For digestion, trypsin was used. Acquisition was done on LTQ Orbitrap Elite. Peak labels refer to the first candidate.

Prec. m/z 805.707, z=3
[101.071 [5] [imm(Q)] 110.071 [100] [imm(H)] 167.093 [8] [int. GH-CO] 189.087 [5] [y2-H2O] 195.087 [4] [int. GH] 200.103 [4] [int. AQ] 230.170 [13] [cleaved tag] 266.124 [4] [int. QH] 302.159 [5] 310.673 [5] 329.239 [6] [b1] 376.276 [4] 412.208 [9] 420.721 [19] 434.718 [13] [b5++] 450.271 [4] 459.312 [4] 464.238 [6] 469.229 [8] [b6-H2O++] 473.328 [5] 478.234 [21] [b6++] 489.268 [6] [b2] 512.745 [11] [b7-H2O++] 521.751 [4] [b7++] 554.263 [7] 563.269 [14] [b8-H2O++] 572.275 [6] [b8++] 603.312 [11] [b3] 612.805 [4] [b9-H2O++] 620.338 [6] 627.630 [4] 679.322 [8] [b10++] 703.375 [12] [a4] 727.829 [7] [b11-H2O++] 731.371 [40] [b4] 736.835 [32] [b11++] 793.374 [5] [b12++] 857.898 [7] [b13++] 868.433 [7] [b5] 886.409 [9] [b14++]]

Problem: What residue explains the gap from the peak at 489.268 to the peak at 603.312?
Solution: gap=114.044; residue=asparagine (N); residue mass=114.043

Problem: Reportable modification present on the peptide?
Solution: Yes. Reportable: a TMT 6/10/11-plex tag on the N-terminus and carbamidomethylation on C2.

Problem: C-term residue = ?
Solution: Threonine, T.

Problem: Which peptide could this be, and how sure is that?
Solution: [+229.1629]-VC[+57.0215]NQHSSTVDDIEGHAQTST, probability 99%

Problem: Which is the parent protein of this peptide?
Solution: Cytoplasmic phosphatidylinositol transfer protein 1 (Pitpnc1, A0A8I5ZSD8), residues 249 to 268.

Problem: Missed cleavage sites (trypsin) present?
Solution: It has none.

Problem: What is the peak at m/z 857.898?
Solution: The peak at m/z 857.898 is assigned to b13++, which represents the first 13 residues (VCNQHSSTVDDIE), charge 2+.